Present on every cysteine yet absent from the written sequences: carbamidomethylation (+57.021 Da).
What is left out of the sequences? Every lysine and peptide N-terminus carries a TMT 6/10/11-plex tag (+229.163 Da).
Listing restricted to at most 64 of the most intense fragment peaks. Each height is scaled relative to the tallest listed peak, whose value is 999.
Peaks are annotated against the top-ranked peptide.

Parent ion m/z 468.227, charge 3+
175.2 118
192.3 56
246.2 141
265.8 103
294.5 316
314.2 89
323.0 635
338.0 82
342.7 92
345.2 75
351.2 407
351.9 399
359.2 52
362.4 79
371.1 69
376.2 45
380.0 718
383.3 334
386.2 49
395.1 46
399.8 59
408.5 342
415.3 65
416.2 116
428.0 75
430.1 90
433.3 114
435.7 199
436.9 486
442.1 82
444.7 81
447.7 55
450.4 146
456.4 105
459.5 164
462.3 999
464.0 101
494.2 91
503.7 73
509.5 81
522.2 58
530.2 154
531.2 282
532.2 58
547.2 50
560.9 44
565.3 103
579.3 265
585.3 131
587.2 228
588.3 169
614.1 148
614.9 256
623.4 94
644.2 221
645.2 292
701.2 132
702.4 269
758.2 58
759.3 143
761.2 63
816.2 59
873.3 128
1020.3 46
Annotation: 175.2 is y1+ +R, 246.2 is y2+ +A, 383.3 is y3+ +H, 192.3 is y3++, 530.2 is y4+ +F, 265.8 is y4++, 587.2 is y5+ +G, 644.2 is y6+ +G, 323.0 is y6++, 701.2 is y7+ +G, 351.2 is y7++, 758.2 is y8+ +G, 436.9 is y10++ +GG, 494.2 is y11++ +D, 416.2 is b2+ +AD, 531.2 is b3+ +D, 645.2 is b5+ +GG, 702.4 is b6+ +G, 351.9 is b6++, 759.3 is b7+ +G, 816.2 is b8+ +G, 873.3 is b9+ +G, 1020.3 is b10+ +F, 579.3 is b11++ +H, 614.9 is b12++ +A, 294.5 is y5++ or b4++, 342.7 is b6-H2O++ or y7-NH3++, 380.0 is b7++ or y8++, 408.5 is b8++ or y9++, 462.3 is p-H2O+++, 532.2 is b3+ 13C
Peptide: ADDGGGGGGFHAR
Estimated confidence: high
Modified residues: only the fixed ones | Calculated monoisotopic mass: 1401.6588 Da | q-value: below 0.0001 | Stretches of unproven order: A1-D2

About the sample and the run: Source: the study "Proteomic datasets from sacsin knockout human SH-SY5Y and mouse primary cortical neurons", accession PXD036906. The sample was obtained from Mus musculus. Digestion enzyme: trypsin. MS2 fragmentation method: CID. Fragment masses are of low resolution, good to about 0.5 m/z.